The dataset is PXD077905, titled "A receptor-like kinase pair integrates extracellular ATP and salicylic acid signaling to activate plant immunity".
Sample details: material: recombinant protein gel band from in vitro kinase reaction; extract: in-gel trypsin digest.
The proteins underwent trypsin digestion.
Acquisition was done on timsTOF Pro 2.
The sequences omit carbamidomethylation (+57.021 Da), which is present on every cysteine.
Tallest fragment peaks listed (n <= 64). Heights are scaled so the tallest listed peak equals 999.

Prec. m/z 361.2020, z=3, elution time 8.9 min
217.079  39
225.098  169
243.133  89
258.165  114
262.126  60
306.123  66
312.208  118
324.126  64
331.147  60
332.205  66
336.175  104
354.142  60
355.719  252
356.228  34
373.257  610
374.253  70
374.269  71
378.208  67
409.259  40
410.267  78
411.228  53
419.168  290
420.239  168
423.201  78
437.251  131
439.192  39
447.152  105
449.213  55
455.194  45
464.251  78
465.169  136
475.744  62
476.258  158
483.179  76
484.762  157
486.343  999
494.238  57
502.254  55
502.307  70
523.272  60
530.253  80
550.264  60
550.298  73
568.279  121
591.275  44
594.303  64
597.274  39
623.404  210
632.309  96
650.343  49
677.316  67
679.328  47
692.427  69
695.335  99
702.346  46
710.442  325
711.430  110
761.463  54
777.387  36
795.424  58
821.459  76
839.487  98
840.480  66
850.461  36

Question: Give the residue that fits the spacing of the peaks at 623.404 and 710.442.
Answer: They sit 87.038 apart, and that matches serine (S) (residue mass 87.032).

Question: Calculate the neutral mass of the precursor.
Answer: Taking the proton mass 1.00728 off the m/z and then multiplying by 3 gives 1080.584 Da.

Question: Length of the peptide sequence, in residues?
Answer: 9 residues long.

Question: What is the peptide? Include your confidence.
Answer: LEESHIVVR (confidence 90%)

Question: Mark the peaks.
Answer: {"y4": 486.343, "y3": 373.257, "y6": 710.442, "y6^2": 355.719, "y5": 623.404, "internal SH": 225.098, "y7^2": 420.239, "y8^2": 484.762, "internal SHIV": 437.251, "y5^2": 312.208, "y7": 839.487, "b2": 243.133, "y7-H2O": 821.459, "y6-H2O": 692.427, "internal ESH": 354.142, "y7-H2O^2": 411.228, "y3-NH3": 356.228}

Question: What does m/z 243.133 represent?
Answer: The signal at m/z 243.133 is annotated b2: the first 2 residues (LE), charge 1+.

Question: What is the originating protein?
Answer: Alpha-galactosidase (melA, P06720), residues 46 to 54.